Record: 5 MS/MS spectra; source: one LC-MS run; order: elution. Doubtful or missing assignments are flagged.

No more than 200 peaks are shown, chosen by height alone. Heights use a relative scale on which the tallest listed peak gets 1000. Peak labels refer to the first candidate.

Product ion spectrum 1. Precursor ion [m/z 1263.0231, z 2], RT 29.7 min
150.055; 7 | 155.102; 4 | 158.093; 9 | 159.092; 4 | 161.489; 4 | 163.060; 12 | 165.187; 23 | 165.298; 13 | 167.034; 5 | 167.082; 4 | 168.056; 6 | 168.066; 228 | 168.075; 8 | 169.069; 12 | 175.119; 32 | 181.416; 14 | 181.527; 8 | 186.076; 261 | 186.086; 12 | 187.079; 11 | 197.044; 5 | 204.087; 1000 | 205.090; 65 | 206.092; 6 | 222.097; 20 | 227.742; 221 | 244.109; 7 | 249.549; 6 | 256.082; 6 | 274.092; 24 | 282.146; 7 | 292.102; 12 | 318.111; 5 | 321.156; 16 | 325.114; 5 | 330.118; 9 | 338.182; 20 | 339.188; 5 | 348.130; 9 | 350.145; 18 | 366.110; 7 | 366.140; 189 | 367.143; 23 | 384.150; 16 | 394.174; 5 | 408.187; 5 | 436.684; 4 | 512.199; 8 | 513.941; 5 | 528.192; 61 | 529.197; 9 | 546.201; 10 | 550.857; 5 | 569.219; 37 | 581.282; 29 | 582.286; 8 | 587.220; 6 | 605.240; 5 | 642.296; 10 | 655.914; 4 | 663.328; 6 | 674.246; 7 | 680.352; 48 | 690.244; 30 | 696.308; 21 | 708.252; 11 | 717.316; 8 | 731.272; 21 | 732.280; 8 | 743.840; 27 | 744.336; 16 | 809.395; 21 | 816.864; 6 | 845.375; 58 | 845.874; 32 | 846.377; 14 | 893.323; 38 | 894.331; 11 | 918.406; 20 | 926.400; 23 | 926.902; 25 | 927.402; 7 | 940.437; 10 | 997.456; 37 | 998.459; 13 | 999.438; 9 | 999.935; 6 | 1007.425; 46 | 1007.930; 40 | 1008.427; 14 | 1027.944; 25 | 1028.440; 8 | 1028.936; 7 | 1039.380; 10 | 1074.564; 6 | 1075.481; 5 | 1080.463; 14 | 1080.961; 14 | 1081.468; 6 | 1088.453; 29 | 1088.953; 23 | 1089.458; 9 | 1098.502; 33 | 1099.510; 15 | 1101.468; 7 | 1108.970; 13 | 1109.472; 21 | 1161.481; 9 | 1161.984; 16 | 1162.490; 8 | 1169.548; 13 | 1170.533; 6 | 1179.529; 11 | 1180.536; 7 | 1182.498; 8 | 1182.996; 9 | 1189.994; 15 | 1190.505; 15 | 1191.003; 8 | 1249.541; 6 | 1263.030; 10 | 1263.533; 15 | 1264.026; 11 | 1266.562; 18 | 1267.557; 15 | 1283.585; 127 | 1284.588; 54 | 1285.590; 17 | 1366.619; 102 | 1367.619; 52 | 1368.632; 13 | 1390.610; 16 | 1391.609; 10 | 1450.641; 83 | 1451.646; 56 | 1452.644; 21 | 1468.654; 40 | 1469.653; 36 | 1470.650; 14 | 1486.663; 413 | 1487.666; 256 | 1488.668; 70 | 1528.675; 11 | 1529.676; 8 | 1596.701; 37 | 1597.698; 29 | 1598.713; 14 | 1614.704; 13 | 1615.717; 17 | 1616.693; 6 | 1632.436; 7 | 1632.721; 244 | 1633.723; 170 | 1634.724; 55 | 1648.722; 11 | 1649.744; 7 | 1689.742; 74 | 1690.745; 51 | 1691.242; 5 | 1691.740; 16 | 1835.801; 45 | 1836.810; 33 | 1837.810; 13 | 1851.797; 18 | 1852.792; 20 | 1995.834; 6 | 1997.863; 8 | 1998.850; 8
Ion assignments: 175.12 (y1 +R) | 338.18 (y2 +Y) | 581.28 (y4 +GW) | 680.35 (y5 +V) | 809.40 (y6 +E) | 940.44 (y7 +M) | 997.46 (y8 +G) | 1098.50 (y9 +T) | 1169.55 (y10 +A) | 186.09 (b2 +NA) | 1109.47 (b10) | 321.16 (y2-NH3) | 168.07 (HexNAc-2H2O) | 186.08 (HexNAc-H2O) | 204.09 (HexNAc) | 366.14 (HexHexNAc) | 528.19 (Hex2HexNAc) | 743.84 (Y1²⁺) | 845.38 (Y2²⁺) | 918.41 (Y2+Fuc²⁺) | 926.40 (Y3²⁺) | 1007.43 (Y4²⁺) | 1088.45 (Y5²⁺) | 1283.59 (Y0) | 1486.66 (Y1) | 1632.72 (Y1+Fuc) | 1689.74 (Y2) | 1835.80 (Y2+Fuc) | 1851.80 (Y3) | 1263.03 (precursor²⁺) | 244.11 (internal GW) | 318.11 (internal GME) | 169.07 (HexNAc-2H2O iso1) | 187.08 (HexNAc-H2O iso1) | 205.09 (HexNAc iso1) | 206.09 (HexNAc iso2) | 339.19 (y2 iso1) | 367.14 (HexHexNAc iso1) | 529.20 (Hex2HexNAc iso1) | 582.29 (y4 iso1) | 744.34 (Y1²⁺ iso1) | 845.87 (Y2²⁺ iso1) | 846.38 (Y2²⁺ iso2) | 926.90 (Y3²⁺ iso1) | 927.40 (Y3²⁺ iso2) | 998.46 (y8 iso1) | 1007.93 (Y4²⁺ iso1) | 1008.43 (Y4²⁺ iso2) | 1088.95 (Y5²⁺ iso1) | 1089.46 (Y5²⁺ iso2) | 1099.51 (y9 iso1) | 1263.53 (precursor²⁺ iso1) | 1264.03 (precursor²⁺ iso2) | 1284.59 (Y0 iso1) | 1285.59 (Y0 iso2) | 1487.67 (Y1 iso1) | 1488.67 (Y1 iso2) | 1633.72 (Y1+Fuc iso1) | 1634.72 (Y1+Fuc iso2) | 1690.75 (Y2 iso1) | 1691.74 (Y2 iso2) | 1836.81 (Y2+Fuc iso1) | 1837.81 (Y2+Fuc iso2) | 1852.79 (Y3 iso1)
Sequence: NATGMEVGWYR with an N-glycan of about 1241 Da, composition not settled (prob. 0.90)

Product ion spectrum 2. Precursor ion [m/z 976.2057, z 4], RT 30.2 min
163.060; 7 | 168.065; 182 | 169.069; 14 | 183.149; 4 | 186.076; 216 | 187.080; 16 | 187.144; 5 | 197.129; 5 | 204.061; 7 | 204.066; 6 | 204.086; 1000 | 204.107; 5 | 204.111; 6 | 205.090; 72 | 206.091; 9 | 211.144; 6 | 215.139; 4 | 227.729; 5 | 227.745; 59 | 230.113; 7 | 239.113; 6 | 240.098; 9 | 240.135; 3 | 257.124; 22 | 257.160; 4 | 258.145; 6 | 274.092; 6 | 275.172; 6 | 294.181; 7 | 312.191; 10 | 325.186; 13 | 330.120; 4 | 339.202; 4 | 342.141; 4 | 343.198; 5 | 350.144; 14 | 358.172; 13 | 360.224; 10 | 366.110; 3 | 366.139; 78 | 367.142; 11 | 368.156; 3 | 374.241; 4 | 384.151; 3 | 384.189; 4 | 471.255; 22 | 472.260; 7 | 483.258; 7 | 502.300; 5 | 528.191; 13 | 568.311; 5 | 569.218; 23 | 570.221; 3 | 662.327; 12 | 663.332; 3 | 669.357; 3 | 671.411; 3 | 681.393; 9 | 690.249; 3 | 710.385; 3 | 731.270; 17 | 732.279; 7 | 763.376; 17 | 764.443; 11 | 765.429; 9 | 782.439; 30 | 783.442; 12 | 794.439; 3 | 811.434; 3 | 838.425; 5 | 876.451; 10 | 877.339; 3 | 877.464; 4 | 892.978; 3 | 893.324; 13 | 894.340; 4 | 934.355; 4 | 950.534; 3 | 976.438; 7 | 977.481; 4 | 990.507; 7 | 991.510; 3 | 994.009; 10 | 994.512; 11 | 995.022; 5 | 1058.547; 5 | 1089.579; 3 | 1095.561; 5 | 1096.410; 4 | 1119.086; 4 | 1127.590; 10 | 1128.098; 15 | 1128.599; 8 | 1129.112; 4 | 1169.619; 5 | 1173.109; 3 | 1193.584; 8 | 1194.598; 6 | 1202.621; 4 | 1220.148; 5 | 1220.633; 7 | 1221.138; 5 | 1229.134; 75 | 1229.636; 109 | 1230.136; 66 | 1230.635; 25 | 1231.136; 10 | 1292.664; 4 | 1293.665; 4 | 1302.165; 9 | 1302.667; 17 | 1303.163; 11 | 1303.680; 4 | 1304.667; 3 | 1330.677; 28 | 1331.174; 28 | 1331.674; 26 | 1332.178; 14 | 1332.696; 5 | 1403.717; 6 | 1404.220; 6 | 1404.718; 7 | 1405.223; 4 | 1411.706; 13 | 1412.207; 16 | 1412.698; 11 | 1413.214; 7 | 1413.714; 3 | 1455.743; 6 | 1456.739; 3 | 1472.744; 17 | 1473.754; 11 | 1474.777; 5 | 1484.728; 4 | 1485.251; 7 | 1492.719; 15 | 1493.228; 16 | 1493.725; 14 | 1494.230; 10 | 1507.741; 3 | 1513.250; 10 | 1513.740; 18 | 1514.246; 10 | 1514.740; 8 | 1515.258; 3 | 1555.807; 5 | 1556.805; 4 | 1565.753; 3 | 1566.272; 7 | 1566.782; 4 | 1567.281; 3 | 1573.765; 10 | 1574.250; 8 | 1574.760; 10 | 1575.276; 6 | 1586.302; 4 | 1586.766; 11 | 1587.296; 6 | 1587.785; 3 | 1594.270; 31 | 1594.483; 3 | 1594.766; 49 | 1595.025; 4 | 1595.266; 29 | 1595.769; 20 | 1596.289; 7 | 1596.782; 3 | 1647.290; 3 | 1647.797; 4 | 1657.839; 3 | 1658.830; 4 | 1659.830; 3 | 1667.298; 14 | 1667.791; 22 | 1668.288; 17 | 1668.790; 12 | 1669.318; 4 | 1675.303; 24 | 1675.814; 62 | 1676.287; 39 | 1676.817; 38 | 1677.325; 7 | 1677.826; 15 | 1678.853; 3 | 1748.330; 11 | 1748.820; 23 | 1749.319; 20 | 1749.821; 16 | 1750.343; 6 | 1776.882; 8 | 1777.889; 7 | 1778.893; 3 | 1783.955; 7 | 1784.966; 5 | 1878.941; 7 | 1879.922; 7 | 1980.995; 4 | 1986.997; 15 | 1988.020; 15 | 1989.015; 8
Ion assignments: 662.33 (y5) | 763.38 (y6 +T) | 1472.74 (y13) | 471.26 (b4) | 782.44 (b7 +PLT) | 257.16 (y2-H2O) | 325.19 (b3-H2O) | 168.07 (HexNAc-2H2O) | 186.08 (HexNAc-H2O) | 204.09 (HexNAc) | 366.14 (HexHexNAc) | 528.19 (Hex2HexNAc) | 1229.13 (Y1²⁺) | 1330.68 (Y2²⁺) | 1411.71 (Y3²⁺) | 1492.72 (Y4²⁺) | 183.15 (internal PL-CO) | 187.14 (internal LT-CO) | 197.13 (internal LT-H2O) | 211.14 (internal PL) | 215.14 (internal LT) | 230.11 (internal TQ) | 257.12 (internal QQ) | 294.18 (internal PLT-H2O) | 312.19 (internal PLT) | 339.20 (internal QPL) | 358.17 (internal TQQ) | 384.19 (internal PASQ) | 483.26 (internal PASQV) | 169.07 (HexNAc-2H2O iso1) | 187.08 (HexNAc-H2O iso1) | 205.09 (HexNAc iso1) | 206.09 (HexNAc iso2) | 367.14 (HexHexNAc iso1) | 472.26 (b4 iso1) | 663.33 (y5 iso1) | 783.44 (b7 iso1) | 1229.64 (Y1²⁺ iso1) | 1230.14 (Y1²⁺ iso2) | 1230.64 (Y1²⁺ iso3) | 1331.17 (Y2²⁺ iso1) | 1331.67 (Y2²⁺ iso2) | 1332.18 (Y2²⁺ iso3) | 1412.21 (Y3²⁺ iso1) | 1412.70 (Y3²⁺ iso2) | 1473.75 (y13 iso1) | 1493.23 (Y4²⁺ iso1) | 1493.73 (Y4²⁺ iso2) | 1494.23 (Y4²⁺ iso3)
Sequence: ITQQPLTPASQVNLTC(+57.02)QVQK, glycosylated (about 1648 Da of glycan, composition uncertain) (prob. 0.90)

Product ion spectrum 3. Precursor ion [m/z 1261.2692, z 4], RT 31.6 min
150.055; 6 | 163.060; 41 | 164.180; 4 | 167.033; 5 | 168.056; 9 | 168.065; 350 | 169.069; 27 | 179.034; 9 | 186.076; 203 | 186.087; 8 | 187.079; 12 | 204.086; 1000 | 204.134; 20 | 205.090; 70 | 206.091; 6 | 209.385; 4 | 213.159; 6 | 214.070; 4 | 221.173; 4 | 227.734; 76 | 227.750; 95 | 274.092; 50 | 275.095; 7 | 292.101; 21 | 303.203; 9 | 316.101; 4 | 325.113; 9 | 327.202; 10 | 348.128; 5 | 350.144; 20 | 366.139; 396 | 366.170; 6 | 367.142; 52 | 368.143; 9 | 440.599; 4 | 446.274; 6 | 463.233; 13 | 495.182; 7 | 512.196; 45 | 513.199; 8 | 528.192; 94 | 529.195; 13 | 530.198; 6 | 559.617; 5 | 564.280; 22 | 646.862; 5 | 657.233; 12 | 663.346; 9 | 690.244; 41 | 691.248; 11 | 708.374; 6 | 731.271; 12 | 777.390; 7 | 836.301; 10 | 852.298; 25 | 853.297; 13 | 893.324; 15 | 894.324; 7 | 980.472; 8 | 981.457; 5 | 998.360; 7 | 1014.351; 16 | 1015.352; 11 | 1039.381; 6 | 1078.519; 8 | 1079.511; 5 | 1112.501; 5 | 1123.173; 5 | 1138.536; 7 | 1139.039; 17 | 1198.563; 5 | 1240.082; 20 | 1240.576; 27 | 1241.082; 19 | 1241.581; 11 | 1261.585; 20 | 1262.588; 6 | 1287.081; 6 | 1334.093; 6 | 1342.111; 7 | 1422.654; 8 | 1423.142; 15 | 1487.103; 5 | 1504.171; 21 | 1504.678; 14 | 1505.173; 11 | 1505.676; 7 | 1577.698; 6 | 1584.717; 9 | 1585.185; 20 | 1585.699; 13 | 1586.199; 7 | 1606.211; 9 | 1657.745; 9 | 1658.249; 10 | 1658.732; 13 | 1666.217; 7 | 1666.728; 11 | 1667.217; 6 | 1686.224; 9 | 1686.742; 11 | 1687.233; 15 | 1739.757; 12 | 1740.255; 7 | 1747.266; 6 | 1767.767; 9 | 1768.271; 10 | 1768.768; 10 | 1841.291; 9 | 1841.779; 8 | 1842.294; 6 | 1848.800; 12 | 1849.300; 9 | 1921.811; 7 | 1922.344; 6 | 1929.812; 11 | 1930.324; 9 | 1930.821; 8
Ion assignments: nothing assigned
Sequence: unknown

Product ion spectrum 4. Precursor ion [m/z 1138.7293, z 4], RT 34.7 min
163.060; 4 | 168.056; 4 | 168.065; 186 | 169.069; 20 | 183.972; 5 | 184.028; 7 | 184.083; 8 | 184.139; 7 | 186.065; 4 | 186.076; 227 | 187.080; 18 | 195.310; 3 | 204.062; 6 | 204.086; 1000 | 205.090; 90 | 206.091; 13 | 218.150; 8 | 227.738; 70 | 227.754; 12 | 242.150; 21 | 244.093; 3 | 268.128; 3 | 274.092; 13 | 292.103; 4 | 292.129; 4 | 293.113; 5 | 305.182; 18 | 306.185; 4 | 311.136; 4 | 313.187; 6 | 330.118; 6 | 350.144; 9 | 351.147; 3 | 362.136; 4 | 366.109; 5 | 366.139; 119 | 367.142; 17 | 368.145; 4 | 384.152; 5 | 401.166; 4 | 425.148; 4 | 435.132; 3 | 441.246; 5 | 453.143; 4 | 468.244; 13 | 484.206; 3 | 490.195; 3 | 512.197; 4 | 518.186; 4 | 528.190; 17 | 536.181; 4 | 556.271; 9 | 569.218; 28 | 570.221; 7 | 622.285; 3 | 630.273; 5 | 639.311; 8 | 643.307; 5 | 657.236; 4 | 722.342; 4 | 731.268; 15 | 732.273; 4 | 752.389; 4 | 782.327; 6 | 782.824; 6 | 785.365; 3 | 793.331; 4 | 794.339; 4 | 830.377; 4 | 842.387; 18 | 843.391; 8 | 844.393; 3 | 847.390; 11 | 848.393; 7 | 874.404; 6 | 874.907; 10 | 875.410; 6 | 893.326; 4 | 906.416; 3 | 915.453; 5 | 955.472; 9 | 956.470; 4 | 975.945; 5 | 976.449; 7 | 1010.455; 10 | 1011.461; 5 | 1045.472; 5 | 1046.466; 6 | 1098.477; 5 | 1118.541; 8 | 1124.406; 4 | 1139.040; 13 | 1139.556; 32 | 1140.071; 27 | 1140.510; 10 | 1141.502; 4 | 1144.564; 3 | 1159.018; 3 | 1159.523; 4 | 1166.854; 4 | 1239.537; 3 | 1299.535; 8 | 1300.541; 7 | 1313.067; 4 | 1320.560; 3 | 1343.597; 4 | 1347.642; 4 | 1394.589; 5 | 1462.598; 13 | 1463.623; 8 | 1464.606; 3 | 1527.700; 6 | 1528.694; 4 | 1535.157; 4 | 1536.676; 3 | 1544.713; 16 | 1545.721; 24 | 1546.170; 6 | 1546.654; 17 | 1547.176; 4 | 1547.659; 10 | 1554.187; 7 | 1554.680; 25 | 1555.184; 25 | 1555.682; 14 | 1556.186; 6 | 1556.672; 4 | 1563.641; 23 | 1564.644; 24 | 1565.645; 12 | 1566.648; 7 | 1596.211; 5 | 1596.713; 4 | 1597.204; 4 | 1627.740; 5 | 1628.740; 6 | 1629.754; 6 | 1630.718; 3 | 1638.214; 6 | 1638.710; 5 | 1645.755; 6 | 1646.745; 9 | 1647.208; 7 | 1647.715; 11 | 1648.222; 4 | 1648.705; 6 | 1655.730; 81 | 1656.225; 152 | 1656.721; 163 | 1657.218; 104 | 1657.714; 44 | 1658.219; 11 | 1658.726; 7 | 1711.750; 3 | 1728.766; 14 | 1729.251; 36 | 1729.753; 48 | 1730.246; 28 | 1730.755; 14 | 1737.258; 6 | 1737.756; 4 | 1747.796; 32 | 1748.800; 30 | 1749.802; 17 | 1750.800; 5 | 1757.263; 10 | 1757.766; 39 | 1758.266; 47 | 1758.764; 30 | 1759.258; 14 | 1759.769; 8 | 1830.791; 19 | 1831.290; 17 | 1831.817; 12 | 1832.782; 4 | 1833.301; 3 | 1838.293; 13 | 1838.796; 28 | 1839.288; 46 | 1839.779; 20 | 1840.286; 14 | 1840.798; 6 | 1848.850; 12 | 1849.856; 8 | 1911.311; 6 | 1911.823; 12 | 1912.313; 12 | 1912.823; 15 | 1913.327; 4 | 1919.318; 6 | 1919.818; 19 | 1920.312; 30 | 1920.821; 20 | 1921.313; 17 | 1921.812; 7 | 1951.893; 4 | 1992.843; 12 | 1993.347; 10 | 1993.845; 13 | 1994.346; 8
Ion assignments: 305.18 (y3 +SAK) | 468.24 (y4 +Y) | 1544.71 (y14) | 242.15 (b2 +LQ) | 847.39 (b8) | 1010.46 (b9 +Y) | 1462.60 (b12 +EC(+57.02)Y) | 1563.64 (b13 +T) | 168.07 (HexNAc-2H2O) | 186.08 (HexNAc-H2O) | 204.09 (HexNAc) | 366.14 (HexHexNAc) | 528.19 (Hex2HexNAc) | 1655.73 (Y1²⁺) | 1757.26 (Y2²⁺) | 1838.29 (Y3²⁺) | 244.09 (internal QD) | 292.13 (internal QY) | 293.11 (internal YE) | 311.14 (internal FY) | 401.17 (internal PSTD) | 425.15 (internal C(+57.02)YT) | 435.13 (internal YEC(+57.02)-H2O) | 453.14 (internal YEC(+57.02)) | 630.27 (internal PSTDTQ) | 169.07 (HexNAc-2H2O iso1) | 187.08 (HexNAc-H2O iso1) | 205.09 (HexNAc iso1) | 206.09 (HexNAc iso2) | 306.19 (y3 iso1) | 367.14 (HexHexNAc iso1) | 368.15 (HexHexNAc iso2) | 848.39 (b8 iso1) | 1011.46 (b9 iso1) | 1545.72 (y14 iso1) | 1564.64 (b13 iso1) | 1565.65 (b13 iso2) | 1566.65 (b13 iso3) | 1656.23 (Y1²⁺ iso1) | 1656.72 (Y1²⁺ iso2) | 1657.22 (Y1²⁺ iso3) | 1757.77 (Y2²⁺ iso1) | 1758.27 (Y2²⁺ iso2) | 1758.76 (Y2²⁺ iso3) | 1838.80 (Y3²⁺ iso1) | 1839.29 (Y3²⁺ iso2) | 1839.78 (Y3²⁺ iso3)
Sequence: LQAQDSGFYEC(+57.02)YTPSTDTQYLGN(+1444.53)YSAK (prob. 0.90)
Calculated monoisotopic mass: 4550.8841 Da
Bond coverage: 7 of 26

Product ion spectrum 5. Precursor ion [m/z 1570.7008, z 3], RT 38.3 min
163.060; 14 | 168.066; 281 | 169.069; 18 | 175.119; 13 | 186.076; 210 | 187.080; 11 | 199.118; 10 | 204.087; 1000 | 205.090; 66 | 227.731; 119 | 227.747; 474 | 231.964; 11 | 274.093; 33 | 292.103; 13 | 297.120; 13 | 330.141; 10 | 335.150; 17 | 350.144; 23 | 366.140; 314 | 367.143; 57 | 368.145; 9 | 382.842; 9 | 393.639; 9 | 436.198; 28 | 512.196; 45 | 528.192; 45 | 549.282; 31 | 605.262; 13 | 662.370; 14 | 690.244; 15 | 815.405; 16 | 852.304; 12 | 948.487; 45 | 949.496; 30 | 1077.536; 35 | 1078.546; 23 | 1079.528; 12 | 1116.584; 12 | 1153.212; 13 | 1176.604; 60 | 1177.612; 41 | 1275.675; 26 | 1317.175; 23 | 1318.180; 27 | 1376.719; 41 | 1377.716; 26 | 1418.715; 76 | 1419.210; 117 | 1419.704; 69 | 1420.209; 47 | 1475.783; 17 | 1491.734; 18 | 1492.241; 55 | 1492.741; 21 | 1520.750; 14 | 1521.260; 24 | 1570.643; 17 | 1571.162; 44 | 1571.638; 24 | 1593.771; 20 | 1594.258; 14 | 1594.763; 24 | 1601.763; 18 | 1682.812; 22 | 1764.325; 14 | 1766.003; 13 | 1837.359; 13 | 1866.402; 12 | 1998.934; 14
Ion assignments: 175.12 (y1 +R) | 335.15 (y2 +C(+57.02)) | 436.20 (y3 +T) | 549.28 (y4 +L) | 662.37 (y5 +I) | 948.49 (y9) | 1077.54 (y10 +E) | 1176.60 (y11 +V) | 1275.68 (y12 +V) | 1376.72 (y13 +T) | 1475.78 (y14 +V) | 605.26 (b6) | 815.41 (b8 +PL) | 168.07 (HexNAc-2H2O) | 186.08 (HexNAc-H2O) | 204.09 (HexNAc) | 366.14 (HexHexNAc) | 512.20 (HexHexNAcFuc) | 528.19 (Hex2HexNAc) | 1317.18 (Y0²⁺) | 1418.72 (Y1²⁺) | 1491.73 (Y1+Fuc²⁺) | 169.07 (HexNAc-2H2O iso1) | 187.08 (HexNAc-H2O iso1) | 205.09 (HexNAc iso1) | 367.14 (HexHexNAc iso1) | 368.15 (HexHexNAc iso2) | 949.50 (y9 iso1) | 1078.55 (y10 iso1) | 1177.61 (y11 iso1) | 1377.72 (y13 iso1) | 1419.21 (Y1²⁺ iso1) | 1419.70 (Y1²⁺ iso2) | 1420.21 (Y1²⁺ iso3) | 1492.24 (Y1+Fuc²⁺ iso1) | 1492.74 (Y1+Fuc²⁺ iso2)
Sequence: GSQGQFPLTQNVTVVEGGTAILTC(+57.02)R, glycosylated (about 2077 Da of glycan, composition uncertain) (prob. 0.90)

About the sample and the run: The digesting enzyme was trypsin. Ions fragmented via HCD.